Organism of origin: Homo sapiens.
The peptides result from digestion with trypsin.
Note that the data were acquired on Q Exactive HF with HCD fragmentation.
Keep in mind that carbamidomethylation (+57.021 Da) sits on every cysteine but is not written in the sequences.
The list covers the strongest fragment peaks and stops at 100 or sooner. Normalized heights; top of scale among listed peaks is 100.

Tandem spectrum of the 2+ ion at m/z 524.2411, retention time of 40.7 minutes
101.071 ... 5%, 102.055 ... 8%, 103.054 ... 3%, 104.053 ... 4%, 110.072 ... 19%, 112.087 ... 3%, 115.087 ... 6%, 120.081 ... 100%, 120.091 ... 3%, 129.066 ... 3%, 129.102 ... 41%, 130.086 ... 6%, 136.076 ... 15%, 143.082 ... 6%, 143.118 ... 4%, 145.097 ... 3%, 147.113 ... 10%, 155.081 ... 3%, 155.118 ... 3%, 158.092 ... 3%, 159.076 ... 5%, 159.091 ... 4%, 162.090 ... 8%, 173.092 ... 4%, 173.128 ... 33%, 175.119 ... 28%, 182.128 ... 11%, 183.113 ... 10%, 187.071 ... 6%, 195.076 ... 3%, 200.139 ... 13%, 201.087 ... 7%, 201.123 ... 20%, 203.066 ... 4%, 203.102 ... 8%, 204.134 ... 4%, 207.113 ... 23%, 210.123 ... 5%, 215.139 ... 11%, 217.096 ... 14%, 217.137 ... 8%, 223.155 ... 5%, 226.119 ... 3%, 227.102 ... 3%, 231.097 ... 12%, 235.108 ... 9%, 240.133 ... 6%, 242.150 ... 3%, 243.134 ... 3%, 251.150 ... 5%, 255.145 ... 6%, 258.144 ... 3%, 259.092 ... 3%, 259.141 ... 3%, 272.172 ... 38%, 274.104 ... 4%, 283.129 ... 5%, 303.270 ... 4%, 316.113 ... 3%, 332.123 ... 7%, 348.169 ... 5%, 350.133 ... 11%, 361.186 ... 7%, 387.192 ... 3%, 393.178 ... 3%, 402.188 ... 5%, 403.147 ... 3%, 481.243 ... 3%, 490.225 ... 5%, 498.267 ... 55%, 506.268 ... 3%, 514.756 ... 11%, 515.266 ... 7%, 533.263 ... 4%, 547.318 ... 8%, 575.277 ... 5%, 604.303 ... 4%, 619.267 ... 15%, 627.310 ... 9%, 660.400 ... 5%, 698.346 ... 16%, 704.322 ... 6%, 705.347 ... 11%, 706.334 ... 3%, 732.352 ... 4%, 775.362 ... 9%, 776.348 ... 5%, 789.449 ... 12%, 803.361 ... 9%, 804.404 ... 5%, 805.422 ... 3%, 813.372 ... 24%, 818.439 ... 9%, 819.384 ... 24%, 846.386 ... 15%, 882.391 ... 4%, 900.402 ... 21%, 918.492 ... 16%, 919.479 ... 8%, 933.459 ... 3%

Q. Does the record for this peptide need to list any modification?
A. Yes, report deamidation on N3.

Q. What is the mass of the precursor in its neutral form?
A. 1046.468 Da, the result of (m/z minus 1.00728) times 2.

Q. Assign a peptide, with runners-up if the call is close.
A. FSN(+0.98)AEPEPR, probability 99%

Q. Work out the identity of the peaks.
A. 175.119 y1 | 272.172 y2 | 498.267 y4 | 627.310 y5 | 698.346 y6 | 813.372 y7 | 900.402 y8 | 235.108 b2 | 350.133 b3 | 158.092 y1-NH3 | 255.145 y2-NH3 | 481.243 y4-NH3 | 882.391 y8-H2O | 217.096 b2-H2O | 332.123 b3-H2O | 207.113 a2 | 274.104 int. SN(+0.98)A | 316.113 int. N(+0.98)AE | 403.147 int. SN(+0.98)AE | 102.055 immonium E | 112.087 immonium R-NH3 | 120.081 immonium F

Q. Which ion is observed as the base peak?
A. m/z 120.081 = immonium F; the immonium ion of phenylalanine.

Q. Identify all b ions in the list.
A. b2 and b3.

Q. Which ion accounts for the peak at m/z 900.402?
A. m/z 900.402 is identified as y8, representing the last 8 residues (SNAEPEPR), charge 1+.

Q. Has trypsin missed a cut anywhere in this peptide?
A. The peptide contains none.